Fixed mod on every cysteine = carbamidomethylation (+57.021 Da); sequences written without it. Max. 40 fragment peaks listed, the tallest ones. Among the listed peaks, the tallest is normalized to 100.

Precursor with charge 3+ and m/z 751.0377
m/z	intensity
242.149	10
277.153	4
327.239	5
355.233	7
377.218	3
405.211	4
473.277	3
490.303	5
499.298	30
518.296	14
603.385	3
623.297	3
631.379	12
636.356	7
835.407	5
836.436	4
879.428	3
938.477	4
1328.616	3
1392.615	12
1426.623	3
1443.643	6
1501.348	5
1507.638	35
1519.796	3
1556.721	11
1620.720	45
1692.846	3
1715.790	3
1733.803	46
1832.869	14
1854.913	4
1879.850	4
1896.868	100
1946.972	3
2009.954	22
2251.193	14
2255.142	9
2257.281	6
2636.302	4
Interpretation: GALIYLLDM[+15.9949]FCNSTHPQVR [firm]
Elemental formula: C99H155N27O29S2
Error: -0.6 ppm
Intensity explained: 84%
Bond coverage: 10 of 18
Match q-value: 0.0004
Source protein: DnaJ heat shock protein family (Hsp40) member C13 (Dnajc13, D4AFX7)
Location: 1859-1877
Taxon: Mus musculus
Neutral mass: 2250.091 Da
Residues whose order the peaks leave open: G1-L3, F10-C11, N12-T14, P16-R19
Peak assignments:
499.298,y(4)
636.356,y(5)
938.477,y(8)
623.297,y(10)(2+)
1392.615,y(11)
1507.638,y(12)
1620.720,y(13)
1733.803,y(14)
1896.868,y(15)
2009.954,y(16)
242.149,b(3)
355.233,b(4)
518.296,b(5)
631.379,b(6)
1328.616,y(11)-64
1443.643,y(12)-64
1556.721,y(13)-64
1715.790,y(14)-18
1832.869,y(15)-64
1879.850,y(15)-17
327.239,a(4)
490.303,a(5)
603.385,a(6)
277.153,internal IY

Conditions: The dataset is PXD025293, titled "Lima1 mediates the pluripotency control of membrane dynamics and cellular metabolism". The sample derives from Mus musculus. The sample: treatment: proximity-dependent biotinylation of Lima1 interactors; extract: anti-biotin antibody enrichment of biotinylated peptides. The sample was digested using trypsin. Instrument of acquisition: timsTOF Pro. Where isotope peaks gave a fragment's charge, it was converted to its singly charged m/z.